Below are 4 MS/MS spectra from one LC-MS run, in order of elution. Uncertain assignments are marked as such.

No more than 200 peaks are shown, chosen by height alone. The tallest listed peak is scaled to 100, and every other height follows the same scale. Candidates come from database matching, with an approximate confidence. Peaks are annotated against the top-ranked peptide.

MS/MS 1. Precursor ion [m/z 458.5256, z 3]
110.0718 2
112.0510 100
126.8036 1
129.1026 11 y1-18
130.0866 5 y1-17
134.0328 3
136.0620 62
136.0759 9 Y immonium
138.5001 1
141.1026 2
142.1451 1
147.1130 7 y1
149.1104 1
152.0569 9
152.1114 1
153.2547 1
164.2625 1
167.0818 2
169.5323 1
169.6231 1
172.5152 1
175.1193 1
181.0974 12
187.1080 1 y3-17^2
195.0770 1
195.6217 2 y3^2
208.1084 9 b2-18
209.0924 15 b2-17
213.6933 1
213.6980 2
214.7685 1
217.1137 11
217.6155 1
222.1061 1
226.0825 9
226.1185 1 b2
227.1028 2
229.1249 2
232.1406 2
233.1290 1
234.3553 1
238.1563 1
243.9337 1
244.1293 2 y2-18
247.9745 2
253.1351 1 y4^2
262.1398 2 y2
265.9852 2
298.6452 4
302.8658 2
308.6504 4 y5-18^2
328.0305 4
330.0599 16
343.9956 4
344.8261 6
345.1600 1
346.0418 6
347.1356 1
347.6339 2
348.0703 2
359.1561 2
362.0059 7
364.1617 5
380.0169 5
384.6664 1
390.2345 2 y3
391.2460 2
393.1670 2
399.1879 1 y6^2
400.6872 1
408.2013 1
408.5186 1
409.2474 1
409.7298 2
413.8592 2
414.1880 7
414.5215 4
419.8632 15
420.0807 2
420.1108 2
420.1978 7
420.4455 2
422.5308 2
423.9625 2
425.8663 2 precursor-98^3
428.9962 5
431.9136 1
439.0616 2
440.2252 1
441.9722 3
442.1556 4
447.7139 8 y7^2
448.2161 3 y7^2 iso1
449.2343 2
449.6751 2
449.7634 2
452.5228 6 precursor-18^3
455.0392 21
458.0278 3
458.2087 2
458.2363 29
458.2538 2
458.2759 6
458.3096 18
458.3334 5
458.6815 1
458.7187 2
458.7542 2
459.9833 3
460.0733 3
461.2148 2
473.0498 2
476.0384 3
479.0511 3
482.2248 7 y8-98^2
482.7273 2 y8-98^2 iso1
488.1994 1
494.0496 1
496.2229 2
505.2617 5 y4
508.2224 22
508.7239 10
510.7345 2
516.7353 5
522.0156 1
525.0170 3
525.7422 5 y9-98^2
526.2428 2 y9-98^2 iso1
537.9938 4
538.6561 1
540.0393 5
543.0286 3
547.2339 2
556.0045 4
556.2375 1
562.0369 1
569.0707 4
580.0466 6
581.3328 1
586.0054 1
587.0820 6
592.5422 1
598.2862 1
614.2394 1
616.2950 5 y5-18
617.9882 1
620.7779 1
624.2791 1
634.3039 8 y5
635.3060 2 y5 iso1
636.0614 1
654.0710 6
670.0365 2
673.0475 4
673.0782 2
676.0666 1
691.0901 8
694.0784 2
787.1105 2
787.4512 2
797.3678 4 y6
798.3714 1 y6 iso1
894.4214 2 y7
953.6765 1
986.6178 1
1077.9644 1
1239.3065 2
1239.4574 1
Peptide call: QPSS[+79.9663]PYEDKDK
Posterior probability: 0.98
Precursor error: +0.1 ppm
Bonds covered: 8 of 10
Species: Homo sapiens
Measured neutral mass: 1372.555 Da

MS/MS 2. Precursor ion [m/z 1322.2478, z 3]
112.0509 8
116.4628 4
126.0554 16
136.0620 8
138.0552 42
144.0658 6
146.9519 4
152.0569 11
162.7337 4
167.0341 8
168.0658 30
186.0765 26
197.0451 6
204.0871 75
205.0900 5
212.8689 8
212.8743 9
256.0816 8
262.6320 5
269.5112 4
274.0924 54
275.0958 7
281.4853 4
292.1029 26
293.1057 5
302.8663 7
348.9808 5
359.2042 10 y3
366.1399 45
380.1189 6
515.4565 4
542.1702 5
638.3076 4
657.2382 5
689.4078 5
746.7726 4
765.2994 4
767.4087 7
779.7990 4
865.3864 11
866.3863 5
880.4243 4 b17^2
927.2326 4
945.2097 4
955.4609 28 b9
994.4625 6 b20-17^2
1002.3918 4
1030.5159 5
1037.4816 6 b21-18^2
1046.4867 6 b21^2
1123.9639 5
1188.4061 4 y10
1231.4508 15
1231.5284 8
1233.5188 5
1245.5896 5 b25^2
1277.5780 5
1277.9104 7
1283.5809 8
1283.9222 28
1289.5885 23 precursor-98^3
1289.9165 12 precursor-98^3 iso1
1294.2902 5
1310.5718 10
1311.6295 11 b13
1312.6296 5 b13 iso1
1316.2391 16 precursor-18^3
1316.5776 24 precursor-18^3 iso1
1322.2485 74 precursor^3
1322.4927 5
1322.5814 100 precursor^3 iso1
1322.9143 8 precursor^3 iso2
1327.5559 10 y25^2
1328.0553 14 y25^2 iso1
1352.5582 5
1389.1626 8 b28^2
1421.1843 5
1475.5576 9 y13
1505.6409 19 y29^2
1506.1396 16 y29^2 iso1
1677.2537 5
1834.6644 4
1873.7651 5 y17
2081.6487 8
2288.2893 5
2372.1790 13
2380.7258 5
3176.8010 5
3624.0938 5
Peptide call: SRGEHSSTLPASTPSYTSGTSPTSLSSLEEDSDSS[+79.9663]PSR
Posterior probability: 0.35
Could also be: SRGEHSSTLPASTPSYTSGTSPTSLSSLEEDS[+79.9663]DSSPSR 0.15; SRGEHSSTLPASTPSYTSGTSPTSLSSLEEDSDS[+79.9663]SPSR 0.05; none of these 0.45
These differ only in where the modification sits.
Measured neutral mass: 3963.722 Da

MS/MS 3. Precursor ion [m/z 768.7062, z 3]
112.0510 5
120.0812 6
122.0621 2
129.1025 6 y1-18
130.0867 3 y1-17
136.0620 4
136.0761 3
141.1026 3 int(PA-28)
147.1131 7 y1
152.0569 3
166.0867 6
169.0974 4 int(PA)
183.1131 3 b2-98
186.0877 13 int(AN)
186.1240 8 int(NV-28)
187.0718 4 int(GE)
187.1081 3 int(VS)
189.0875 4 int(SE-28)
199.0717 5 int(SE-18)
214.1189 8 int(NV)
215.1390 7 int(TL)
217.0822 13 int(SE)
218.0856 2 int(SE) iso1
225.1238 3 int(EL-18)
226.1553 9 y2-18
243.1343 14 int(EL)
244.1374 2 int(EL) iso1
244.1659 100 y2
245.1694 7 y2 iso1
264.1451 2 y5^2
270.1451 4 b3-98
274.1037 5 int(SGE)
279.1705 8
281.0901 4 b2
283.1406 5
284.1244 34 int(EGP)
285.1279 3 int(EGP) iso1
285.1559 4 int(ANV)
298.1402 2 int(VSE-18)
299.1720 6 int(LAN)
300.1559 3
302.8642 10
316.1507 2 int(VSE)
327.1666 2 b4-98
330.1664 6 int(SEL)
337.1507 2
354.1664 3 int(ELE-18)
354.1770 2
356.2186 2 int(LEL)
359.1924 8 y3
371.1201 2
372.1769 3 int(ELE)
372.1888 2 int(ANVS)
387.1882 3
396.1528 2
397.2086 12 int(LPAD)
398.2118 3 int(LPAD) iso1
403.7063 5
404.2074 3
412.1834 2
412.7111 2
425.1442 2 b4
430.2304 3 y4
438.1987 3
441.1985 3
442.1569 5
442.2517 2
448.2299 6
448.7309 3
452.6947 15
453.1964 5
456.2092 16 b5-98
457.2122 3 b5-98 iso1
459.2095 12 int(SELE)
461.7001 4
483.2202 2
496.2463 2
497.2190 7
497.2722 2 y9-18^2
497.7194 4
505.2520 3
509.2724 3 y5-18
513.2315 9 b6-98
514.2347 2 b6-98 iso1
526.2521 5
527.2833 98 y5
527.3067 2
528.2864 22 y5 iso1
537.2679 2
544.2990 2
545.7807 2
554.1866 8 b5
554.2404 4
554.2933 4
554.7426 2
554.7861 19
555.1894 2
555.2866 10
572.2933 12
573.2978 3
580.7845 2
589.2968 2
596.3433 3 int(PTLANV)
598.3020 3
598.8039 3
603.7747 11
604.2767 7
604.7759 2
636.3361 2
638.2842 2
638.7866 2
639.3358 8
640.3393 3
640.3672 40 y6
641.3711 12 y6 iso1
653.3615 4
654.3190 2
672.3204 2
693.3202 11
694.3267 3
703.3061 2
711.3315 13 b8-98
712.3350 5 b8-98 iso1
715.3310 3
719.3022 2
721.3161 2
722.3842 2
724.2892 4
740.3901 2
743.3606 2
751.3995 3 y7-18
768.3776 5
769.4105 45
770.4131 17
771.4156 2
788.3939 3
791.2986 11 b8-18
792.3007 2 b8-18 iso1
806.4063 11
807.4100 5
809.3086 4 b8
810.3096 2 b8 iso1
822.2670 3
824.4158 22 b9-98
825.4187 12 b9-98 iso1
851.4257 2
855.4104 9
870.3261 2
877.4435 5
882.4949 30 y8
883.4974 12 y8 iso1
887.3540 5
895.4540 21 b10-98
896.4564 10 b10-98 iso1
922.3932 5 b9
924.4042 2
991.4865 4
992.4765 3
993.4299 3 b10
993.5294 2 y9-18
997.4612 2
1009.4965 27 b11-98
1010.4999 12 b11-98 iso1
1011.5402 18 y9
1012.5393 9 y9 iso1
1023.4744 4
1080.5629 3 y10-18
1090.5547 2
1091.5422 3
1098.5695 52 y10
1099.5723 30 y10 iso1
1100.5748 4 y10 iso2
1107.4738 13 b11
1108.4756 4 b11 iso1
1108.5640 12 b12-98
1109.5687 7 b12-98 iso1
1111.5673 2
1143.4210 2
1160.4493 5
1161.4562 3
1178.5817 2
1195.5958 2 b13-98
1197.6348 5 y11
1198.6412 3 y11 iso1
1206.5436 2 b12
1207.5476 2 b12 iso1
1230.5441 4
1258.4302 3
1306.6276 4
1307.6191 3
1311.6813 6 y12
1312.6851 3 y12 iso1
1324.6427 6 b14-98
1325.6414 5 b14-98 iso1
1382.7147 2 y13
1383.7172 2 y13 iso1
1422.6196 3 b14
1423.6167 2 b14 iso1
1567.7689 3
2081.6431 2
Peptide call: LS[+79.9663]SGEGPTLANVSELELPADPK
Posterior probability: 0.85
Could also be: LSS[+79.9663]GEGPTLANVSELELPADPK 0.10
These differ only in where the modification sits.
Precursor error: +1.5 ppm
Bonds covered: 16 of 21
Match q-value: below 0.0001
Species: Homo sapiens
Measured neutral mass: 2303.097 Da

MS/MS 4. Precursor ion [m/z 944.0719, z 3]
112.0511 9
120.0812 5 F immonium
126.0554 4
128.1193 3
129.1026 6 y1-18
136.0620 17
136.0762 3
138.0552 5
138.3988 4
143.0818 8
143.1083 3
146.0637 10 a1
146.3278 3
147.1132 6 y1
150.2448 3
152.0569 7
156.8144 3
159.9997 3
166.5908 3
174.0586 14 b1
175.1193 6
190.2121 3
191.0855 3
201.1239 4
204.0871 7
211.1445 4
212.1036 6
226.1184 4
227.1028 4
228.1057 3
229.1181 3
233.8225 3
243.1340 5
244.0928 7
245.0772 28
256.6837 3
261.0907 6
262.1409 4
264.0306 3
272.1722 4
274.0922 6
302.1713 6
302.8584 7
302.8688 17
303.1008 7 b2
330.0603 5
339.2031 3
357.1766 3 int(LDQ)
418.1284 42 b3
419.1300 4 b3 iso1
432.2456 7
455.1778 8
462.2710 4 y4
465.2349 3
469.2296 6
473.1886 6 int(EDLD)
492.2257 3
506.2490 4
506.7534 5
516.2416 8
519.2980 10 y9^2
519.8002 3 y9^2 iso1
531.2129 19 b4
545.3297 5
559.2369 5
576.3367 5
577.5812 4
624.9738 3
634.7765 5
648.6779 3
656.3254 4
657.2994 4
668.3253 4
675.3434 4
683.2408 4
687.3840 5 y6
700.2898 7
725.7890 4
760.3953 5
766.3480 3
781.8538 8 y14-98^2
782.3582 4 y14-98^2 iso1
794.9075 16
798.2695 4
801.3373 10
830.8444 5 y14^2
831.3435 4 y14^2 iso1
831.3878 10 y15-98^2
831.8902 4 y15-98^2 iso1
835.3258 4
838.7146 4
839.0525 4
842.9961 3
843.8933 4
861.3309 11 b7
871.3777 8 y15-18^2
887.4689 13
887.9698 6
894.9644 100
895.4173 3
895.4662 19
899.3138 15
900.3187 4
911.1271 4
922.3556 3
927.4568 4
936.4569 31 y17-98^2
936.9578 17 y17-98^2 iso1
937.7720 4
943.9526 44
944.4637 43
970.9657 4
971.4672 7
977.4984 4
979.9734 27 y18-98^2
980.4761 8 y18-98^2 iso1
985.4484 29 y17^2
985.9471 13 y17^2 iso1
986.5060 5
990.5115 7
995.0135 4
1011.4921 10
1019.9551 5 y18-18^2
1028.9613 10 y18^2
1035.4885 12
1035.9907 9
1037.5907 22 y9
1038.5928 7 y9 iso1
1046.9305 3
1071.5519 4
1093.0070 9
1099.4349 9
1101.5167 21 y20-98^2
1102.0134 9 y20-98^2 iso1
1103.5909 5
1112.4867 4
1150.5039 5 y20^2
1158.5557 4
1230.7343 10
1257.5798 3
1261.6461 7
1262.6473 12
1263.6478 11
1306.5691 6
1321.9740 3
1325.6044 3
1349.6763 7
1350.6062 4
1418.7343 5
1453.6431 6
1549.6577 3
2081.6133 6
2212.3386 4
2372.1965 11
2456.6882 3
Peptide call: [+42.0106]-MEDLDQSPLVS[+79.9663]SSDS[+79.9663]PPRPQPAFK
Posterior probability: 0.30
Could also be: [+42.0106]-MEDLDQSPLVSSS[+79.9663]DS[+79.9663]PPRPQPAFK 0.20; [+42.0106]-MEDLDQSPLVSS[+79.9663]SDS[+79.9663]PPRPQPAFK 0.20; [+42.0106]-MEDLDQSPLVS[+79.9663]SS[+79.9663]DSPPRPQPAFK 0.10; none of these 0.20
These differ only in where the modification sits.
Measured neutral mass: 2829.194 Da

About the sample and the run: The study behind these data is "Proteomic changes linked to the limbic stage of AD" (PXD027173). Organism: Homo sapiens. The sample: material: brain tissue, entorhinal cortex; clinical group: Alzheimer's disease (Braak stage III-IV); extract: Fe(III)-IMAC phosphopeptide enrichment. The digestion used trypsin. Instrument and fragmentation method: Q Exactive HF, HCD.